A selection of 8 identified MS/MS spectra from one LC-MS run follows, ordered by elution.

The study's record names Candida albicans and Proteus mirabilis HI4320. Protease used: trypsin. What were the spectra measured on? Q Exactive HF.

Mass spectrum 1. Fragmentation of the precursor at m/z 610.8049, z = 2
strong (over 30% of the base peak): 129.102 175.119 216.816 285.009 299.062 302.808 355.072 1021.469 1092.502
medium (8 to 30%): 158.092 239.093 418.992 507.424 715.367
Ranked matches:
1. KADEQQAQFR | 0.90
Peak annotations:
ion	m/z
y1	175.119
y8	1021.469
y9	1092.502
y1-NH3	158.092

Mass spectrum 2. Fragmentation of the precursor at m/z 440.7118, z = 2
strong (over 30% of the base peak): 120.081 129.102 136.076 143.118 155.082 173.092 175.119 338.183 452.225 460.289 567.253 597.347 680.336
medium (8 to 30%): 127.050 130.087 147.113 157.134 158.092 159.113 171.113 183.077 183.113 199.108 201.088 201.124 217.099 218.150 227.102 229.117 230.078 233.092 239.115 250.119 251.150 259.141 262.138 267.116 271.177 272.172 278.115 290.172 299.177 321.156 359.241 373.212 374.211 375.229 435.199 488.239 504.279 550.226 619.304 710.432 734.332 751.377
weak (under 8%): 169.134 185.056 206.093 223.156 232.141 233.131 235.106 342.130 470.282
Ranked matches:
1. EALDNYR | 0.99
Peak annotations:
ion	m/z
y1	175.119
y2	338.183
y3	452.225
y4	567.253
y5	680.336
y6	751.377
b2	201.088
y1-NH3	158.092
y2-NH3	321.156
y3-NH3	435.199
y4-NH3	550.226
b2-H2O	183.077
a2	173.092
internal LD-CO	201.124
internal LD	229.117
internal DN	230.078
internal NY-CO	250.119
internal NY	278.115
immonium Y	136.076
Probable co-eluting peptide: AVLHTALR/2 at m/z 440.77, with b2 171.113, y3 359.241, y4 460.289, y5 597.347, y6 710.432

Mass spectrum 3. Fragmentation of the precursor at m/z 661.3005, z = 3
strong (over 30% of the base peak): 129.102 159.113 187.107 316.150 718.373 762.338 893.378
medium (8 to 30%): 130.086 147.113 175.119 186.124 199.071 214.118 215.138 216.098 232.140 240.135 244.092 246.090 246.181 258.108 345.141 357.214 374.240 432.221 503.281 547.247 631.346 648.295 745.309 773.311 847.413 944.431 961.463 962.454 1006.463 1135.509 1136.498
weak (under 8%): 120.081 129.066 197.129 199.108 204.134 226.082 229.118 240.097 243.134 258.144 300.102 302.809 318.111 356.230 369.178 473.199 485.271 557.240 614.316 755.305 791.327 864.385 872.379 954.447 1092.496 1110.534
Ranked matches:
1. EKEGMESVMNESQEQVK | 0.99
Peak annotations:
ion	m/z
y1	147.113
y2	246.181
y3	374.240
y4	503.281
y5	631.346
y6	718.373
y7	847.413
y8	961.463
y9	1092.496
b2	258.144
b7	791.327
y1-H2O	129.102
y1-NH3	130.086
y3-H2O	356.230
y3-NH3	357.214
y4-H2O	485.271
y5-NH3	614.316
y8-NH3	944.431
b2-H2O	240.135
b3-H2O	369.178
b5-H2O	557.240
b7-H2O	773.311
b8-H2O	872.379
internal EGM-H2O	300.102
internal EGM	318.111
internal ESQ	345.141
internal SQEQ	473.199
Probable co-eluting peptide: SVEIMNTDAEGR/2 at m/z 661.31, with y1 175.119, b2 187.107, y2 232.140, b3 316.150, y4 432.221, y5 547.247, y6 648.295, y7 762.338, y8 893.378, y9 1006.463, y10 1135.509

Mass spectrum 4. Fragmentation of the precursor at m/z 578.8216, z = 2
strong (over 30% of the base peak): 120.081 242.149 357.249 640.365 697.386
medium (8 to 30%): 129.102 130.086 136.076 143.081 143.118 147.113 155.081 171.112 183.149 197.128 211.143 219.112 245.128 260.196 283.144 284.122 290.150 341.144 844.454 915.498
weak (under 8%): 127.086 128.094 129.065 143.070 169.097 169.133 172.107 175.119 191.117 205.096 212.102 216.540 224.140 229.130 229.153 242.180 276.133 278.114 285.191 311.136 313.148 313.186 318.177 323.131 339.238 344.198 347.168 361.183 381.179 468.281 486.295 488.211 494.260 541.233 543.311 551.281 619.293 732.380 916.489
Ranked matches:
1. AAVAFGPGEPLK | 0.99
Peak annotations:
ion	m/z
y1	147.113
y2	260.196
y3	357.249
y4	486.295
y5	543.311
y6	640.365
y7	697.386
y8	844.454
y9	915.498
b2	143.081
b3	242.149
b4	313.186
y1-H2O	129.102
y1-NH3	130.086
y3-H2O	339.238
y4-H2O	468.281
b3-H2O	224.140
a4	285.191
internal GP-CO	127.086
internal AV-CO	143.118
internal GP	155.081
internal AV	171.112
internal PL-CO	183.149
internal AF-CO	191.117
internal FG	205.096
internal PL	211.143
internal GPG	212.102
internal AF	219.112
internal AFG	276.133
internal PGE	284.122
internal GPGE	341.144
internal PGEP	381.179
internal PGEPL	494.260
immonium F	120.081

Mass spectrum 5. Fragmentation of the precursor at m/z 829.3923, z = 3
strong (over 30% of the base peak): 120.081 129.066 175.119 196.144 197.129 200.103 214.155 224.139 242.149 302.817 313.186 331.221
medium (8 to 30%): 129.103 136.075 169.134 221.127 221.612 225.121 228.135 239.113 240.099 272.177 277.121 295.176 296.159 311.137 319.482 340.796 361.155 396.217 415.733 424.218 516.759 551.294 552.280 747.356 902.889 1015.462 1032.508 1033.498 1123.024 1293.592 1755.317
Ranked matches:
1. QLAQQLSMEFYDSDQEIERR | 0.90
Peak annotations:
ion	m/z
y1	175.119
y2	331.221
y6^2	415.733
y8	1032.508
y8^2	516.759
y14^2	902.889
y18^2	1123.024
b2	242.149
b3	313.186
y8-NH3	1015.462
y10-NH3	1293.592
b2-H2O	224.139
b2-NH3	225.121
b3-H2O	295.176
b3-NH3	296.159
b4-NH3	424.218
b5-H2O	551.294
b5-NH3	552.280
a2	214.155
internal AQ	200.103
internal EF	277.121
internal FY	311.137
immonium F	120.081
immonium Y	136.075

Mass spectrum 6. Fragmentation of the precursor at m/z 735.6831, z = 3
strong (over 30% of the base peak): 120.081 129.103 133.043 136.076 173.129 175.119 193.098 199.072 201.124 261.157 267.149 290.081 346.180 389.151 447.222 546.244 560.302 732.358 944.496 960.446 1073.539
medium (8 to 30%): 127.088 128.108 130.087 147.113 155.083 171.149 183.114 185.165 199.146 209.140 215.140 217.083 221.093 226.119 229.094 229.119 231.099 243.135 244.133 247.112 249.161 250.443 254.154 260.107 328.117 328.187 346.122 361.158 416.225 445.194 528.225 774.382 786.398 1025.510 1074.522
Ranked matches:
1. VTDTEVVC(cam)EVLNNGDLGENK | 0.90
Peak annotations:
ion	m/z
y1	147.113
y2	261.157
y4	447.222
y5	560.302
y7	732.358
y9	960.446
y10	1073.539
b2	201.124
b5	546.244
y1-H2O	129.103
y1-NH3	130.087
y2-NH3	244.133
b2-H2O	183.114
b5-H2O	528.225
a2	173.129
internal EVV	328.187
internal VC(cam)E	389.151
internal DTEV	445.194
immonium C(cam)	133.043

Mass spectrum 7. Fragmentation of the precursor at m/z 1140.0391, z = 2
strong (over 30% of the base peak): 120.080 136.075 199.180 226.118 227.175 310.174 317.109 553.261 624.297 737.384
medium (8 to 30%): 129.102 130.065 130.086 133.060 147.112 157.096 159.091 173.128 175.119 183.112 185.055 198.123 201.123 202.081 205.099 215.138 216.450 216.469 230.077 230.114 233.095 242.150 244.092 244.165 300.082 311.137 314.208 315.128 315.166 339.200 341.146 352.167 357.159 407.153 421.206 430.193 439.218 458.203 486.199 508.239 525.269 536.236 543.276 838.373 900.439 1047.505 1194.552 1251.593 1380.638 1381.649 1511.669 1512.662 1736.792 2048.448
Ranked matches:
1. LLSNDPQMEGFFYLANEYK | 0.99
Peak annotations:
ion	m/z
y1	147.112
y2	310.174
y3	439.218
y4	553.261
y5	624.297
y6	737.384
y7	900.439
y8	1047.505
y10	1251.593
y11	1380.638
y12	1511.669
y14	1736.792
b2	227.175
b3	314.208
b5	543.276
y1-H2O	129.102
y1-NH3	130.086
y3-H2O	421.206
y4-NH3	536.236
b5-H2O	525.269
a2	199.180
internal LS-CO	173.128
internal LS-H2O	183.112
internal PQ-CO	198.123
internal LS	201.123
internal SN	202.081
internal PQ	226.118
internal ND	230.077
internal NE	244.092
internal FY	311.137
internal ANE	315.128
internal LSN	315.166
internal SND	317.109
internal DPQ	341.146
internal GFF	352.167
internal PQM	357.159
internal NEY	407.153
internal LSND	430.193
internal FFY	458.203
internal PQME	486.199
immonium F	120.080
immonium Y	136.075
y11 iso1	1381.649
y12 iso1	1512.662

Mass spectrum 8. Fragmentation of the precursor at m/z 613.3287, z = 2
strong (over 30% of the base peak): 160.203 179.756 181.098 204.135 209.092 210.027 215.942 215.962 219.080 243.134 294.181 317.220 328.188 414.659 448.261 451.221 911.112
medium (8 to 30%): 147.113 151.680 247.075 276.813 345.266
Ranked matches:
1. (pyro)-QPLELVDMLGK | 0.99
Peak annotations:
ion	m/z
y1	147.113
y2	204.135
y3	317.220
y4	448.261
b2	209.092
b4	451.221
a2	181.098
a3	294.181
internal DM-CO	219.080
internal LE	243.134
internal DM	247.075
internal LVD	328.188